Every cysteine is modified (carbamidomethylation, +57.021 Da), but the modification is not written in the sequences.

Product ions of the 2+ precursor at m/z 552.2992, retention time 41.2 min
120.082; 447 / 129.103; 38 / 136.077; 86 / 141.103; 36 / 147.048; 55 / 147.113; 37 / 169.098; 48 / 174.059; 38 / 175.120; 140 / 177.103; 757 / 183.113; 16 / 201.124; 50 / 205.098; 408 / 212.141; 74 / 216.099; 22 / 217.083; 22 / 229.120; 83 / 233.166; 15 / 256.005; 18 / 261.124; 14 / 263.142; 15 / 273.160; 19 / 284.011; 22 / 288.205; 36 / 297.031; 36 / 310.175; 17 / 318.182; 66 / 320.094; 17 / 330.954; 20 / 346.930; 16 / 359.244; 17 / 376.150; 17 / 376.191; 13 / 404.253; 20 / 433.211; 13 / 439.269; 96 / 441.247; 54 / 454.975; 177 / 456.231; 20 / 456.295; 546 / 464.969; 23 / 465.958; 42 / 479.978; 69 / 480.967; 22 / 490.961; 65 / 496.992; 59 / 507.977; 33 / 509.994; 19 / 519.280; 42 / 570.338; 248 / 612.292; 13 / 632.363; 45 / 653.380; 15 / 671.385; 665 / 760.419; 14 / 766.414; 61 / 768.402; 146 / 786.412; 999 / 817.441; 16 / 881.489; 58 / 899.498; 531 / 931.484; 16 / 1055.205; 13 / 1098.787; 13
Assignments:
175.120: y1 +R
288.205: y2 +I
359.244: y3 +A
456.295: y4 +P
570.338: y5 +N
671.385: y6 +T
786.412: y7 +D
899.498: y8 +L
205.098: b2 +GF
318.182: b3 +L
433.211: b4 +D
439.269: y4-NH3
653.380: y6-H2O
768.402: y7-H2O
881.489: y8-H2O
441.247: y8-H2O^2
177.103: a2
141.103: int. PA-CO
169.098: int. PA
201.124: int. LD-CO
216.099: int. TN
217.083: int. DT
229.120: int. LD
376.191: int. FLD
120.082: Imm-F
Match: GFLDTNPAIR (almost certain)
Modifications: none | Theoretical neutral mass: 1102.5771 Da | Error: +6.1 ppm | Explained intensity: 80% | Backbone bonds with an ion: 8 of 9 | Source protein: N-terminal kinase-like protein (SCYL1, Q96KG9) | Precursor neutral mass: 1102.584 Da | Residues the ladder does not order: G1-F2

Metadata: Species sampled: Homo sapiens. Precursor fragmentation: HCD.